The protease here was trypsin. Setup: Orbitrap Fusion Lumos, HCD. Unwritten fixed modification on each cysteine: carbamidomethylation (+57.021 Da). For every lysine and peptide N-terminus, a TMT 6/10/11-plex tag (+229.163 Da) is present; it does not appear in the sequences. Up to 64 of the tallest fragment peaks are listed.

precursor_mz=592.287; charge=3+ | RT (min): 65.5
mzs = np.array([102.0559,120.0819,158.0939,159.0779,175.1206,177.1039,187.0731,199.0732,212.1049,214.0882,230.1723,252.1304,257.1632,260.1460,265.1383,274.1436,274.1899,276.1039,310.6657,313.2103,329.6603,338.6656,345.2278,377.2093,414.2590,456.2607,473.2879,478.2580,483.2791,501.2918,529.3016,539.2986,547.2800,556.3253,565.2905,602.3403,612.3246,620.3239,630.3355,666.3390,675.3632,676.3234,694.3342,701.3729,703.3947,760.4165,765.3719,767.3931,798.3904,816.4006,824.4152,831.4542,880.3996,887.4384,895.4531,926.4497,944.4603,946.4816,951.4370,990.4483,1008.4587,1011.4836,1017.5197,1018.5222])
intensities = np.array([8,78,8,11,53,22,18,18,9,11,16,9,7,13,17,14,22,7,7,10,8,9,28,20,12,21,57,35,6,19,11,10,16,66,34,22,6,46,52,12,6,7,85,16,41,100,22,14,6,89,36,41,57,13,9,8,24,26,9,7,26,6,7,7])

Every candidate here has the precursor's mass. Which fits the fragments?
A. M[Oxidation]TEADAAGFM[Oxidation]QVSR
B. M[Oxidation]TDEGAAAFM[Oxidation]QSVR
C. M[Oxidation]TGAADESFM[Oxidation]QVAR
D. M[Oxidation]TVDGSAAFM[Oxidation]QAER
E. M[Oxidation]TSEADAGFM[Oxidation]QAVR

E, sequence M[Oxidation]TSEADAGFM[Oxidation]QAVR.

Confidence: 99%
Ions assigned:
760.4165	y7-CH4SO
816.4006	b6-CH4SO
694.3342	b4
120.0819	F immonium
556.3253	y5-CH4SO
473.2879	y4
880.3996	b6
175.1206	y1
630.3355	b4-CH4SO
620.3239	y5
831.4542	y8-CH4SO
703.3947	y6-CH4SO
824.4152	y7
478.2580	b2
565.2905	b3
345.2278	y3
946.4816	y9-CH4SO
1008.4587	b8
944.4603	b8-CH4SO
274.1899	y2
765.3719	b5
456.2607	y4-NH3
377.2093	b1
501.2918	b3-CH4SO
187.0731	internal AD
547.2800	b3-H2O
701.3729	b5-CH4SO
230.1723	tag ion
767.3931	y6
887.4384	b7-CH4SO
414.2590	b2-CH4SO
666.3390	a4
159.0779	internal AD-CO
895.4531	y8
951.4370	b7
158.0939	y1-NH3
102.0559	E immonium
257.1632	y2-NH3
990.4483	b8-H2O
1018.5222	y10-CH4SO 13C
1017.5197	y10-CH4SO
276.1039	internal M[Oxidation]Q
676.3234	b4-H2O
310.6657	y5^2+